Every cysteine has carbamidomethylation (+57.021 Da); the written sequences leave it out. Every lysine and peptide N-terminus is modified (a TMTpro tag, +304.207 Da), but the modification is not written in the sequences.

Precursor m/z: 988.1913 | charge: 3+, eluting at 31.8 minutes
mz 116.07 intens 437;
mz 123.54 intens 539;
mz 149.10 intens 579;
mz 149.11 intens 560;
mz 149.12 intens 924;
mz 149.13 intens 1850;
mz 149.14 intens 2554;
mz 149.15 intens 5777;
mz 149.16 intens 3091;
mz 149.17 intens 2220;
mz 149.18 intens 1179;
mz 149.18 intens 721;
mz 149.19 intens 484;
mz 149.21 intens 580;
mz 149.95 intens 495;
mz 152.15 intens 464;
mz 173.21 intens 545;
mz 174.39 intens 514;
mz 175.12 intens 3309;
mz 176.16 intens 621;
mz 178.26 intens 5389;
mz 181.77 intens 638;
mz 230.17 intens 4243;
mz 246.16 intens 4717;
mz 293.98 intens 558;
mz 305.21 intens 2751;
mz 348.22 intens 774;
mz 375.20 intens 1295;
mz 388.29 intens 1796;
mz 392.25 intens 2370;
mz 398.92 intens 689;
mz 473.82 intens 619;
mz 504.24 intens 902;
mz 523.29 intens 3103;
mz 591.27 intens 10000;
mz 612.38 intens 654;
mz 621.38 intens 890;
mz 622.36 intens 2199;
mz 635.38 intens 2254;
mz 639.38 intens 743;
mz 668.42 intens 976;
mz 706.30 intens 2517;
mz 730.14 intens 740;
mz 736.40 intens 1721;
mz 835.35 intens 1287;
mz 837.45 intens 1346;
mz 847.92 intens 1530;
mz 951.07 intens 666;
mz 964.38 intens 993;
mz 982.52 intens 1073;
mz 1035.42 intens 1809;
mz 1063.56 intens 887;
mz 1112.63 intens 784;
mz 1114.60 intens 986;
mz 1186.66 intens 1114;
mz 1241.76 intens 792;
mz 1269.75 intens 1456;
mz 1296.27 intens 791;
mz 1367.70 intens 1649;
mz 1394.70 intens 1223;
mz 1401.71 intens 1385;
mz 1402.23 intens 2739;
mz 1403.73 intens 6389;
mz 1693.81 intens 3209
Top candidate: SMVNTKPEKAEEDSEEAR
Confidence: 99%
Calculated monoisotopic mass: 2961.5535 Da
Precursor mass error: -0.5 ppm
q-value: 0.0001
Organism: Mus musculus
Measured neutral mass: 2961.552 Da
Stretches of unproven order: P7-K9
Fragment annotation: 591.27 = y5+, 246.16 = y2+, 175.12 = y1+, 1693.81 = y12+, 523.29 = b2+, 305.21 = cleaved tag, 706.30 = y6+, 392.25 = b1+, 635.38 = b6++, 622.36 = b3+, 1035.42 = y9+, 736.40 = b4+, 1269.75 = b6+, 837.45 = b5+, 375.20 = y3+, 835.35 = y7+, 1186.66 = b13++, 982.52 = prec-NH3+++, 964.38 = y8+, 504.24 = y4+, 1063.56 = y13++, 1241.76 = a6+

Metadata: organism=Mus musculus. Conditions of this sample: material: heart. Proteins were cut into peptides with trypsin. Instrument: Orbitrap Fusion Lumos; fragmentation: HCD.